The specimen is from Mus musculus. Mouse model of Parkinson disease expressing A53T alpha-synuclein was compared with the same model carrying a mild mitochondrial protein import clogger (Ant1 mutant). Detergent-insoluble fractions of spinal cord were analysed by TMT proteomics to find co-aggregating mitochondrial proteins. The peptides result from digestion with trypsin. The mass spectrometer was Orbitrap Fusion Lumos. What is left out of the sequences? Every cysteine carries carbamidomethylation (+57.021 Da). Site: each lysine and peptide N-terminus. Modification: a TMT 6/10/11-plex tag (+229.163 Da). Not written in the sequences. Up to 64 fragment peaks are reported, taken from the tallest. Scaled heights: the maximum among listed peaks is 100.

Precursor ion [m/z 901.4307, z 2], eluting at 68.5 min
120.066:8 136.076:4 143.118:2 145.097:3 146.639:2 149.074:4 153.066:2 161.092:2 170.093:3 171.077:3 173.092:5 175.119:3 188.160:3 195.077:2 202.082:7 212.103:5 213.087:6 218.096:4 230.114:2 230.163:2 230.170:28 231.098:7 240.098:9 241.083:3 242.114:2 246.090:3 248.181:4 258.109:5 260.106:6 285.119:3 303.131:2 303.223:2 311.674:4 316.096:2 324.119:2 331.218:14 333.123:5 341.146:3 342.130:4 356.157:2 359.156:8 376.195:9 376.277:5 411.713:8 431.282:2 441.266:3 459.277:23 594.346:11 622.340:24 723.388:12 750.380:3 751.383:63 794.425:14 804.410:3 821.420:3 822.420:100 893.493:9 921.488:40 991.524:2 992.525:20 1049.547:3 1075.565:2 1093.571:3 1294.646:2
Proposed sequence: TQYEAVATSNMQET
Conf.: 0.99
Mods: only the fixed ones
Molecular formula: C72[13C]4H121N18[15N]O29S
Bond coverage: 10 of 13
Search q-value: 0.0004
From protein: Glial fibrillary acidic protein (Gfap, P03995)
Species: Mus musculus
Observed mass: 1800.847 Da
Interpreted peaks:
- 120.07: y1
- 331.22: b1
- 459.28: b2
- 622.34: b3
- 751.38: b4
- 822.42: b5
- 921.49: b6
- 992.53: b7
- 1093.57: b8
- 1294.65: b10
- 231.10: y2-H2O
- 359.16: y3-H2O
- 441.27: b2-H2O
- 804.41: b5-H2O
- 1075.57: b8-H2O
- 303.22: a1
- 431.28: a2
- 594.35: a3
- 723.39: a4
- 794.43: a5
- 893.49: a6
- 145.10: internal-AT-CO
- 173.09: internal-AT
- 202.08: internal-SN
- 218.10: internal-NM-CO
- 230.11: internal-QE-CO
- 240.10: internal-QE-H2O
- 246.09: internal-NM
- 258.11: internal-QE
- 260.11: internal-MQ
- 285.12: internal-TSN-H2O
- 303.13: internal-TSN
- 333.12: internal-SNM
- 136.08: imm Y
- 230.17: intact tag